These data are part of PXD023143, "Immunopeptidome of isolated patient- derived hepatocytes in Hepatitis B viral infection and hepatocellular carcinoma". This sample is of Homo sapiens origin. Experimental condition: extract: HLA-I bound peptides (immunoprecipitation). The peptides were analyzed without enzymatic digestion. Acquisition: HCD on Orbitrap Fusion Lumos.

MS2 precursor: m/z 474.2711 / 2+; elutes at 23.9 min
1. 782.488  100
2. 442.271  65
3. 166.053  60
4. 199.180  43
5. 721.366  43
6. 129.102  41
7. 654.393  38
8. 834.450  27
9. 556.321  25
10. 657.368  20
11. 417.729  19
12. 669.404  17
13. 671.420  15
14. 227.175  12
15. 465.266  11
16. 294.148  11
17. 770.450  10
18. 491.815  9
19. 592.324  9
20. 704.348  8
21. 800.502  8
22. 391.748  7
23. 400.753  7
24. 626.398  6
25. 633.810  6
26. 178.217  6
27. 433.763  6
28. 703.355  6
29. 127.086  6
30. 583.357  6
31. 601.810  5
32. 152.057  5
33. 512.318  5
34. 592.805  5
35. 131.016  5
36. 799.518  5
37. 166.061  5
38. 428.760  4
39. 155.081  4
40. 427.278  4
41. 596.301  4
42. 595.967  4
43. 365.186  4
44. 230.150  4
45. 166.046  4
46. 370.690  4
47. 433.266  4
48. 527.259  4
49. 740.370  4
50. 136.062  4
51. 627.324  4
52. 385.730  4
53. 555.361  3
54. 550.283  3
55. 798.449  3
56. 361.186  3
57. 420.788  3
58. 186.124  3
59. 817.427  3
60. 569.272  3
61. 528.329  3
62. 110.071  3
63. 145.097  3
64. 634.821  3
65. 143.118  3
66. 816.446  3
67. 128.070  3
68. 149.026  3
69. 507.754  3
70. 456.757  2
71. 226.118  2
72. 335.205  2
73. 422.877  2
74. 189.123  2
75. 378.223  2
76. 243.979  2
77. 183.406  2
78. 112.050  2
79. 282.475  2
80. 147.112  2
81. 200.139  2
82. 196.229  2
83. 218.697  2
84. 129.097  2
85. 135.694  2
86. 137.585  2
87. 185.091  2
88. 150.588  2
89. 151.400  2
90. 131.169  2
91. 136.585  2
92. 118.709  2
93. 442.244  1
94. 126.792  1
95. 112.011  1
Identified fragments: y1 at 166.053; y2 at 294.148; y3 at 365.186; y5 at 592.324; y6 at 721.366; y6(2+) at 361.186; y7 at 834.450; y7(2+) at 417.729; b2 at 227.175; b4 at 512.318; b5 at 583.357; b6 at 654.393; b7 at 782.488; b7(2+) at 391.748; y2-CH4SO at 230.150; y5-CH4SO at 528.329; y6-CH4SO at 657.368; y6-H2O at 703.355; y7-CH4SO at 770.450; y7-H2O at 816.446; y7-NH3 at 817.427; y7-CH4SO(2+) at 385.730; a2 at 199.180; a5 at 555.361; a6 at 626.398; prec-CH4SO(2+) at 442.271; prec-H2O(2+) at 465.266; internal-AK at 200.139; internal-RAAK at 427.278
Top hit: LLERAAKM[Oxidation] (99%)
Molecular formula: C40H74N12O12S | Theoretical neutral mass: 946.5270 Da | Precursor error: +0.7 ppm | Intensity explained: 63% | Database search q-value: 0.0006 | From protein: ATP synthase F(1) complex subunit alpha, mitochondrial (ATP5F1A, P25705) | Organism: Homo sapiens | Precursor neutral mass: 946.528 Da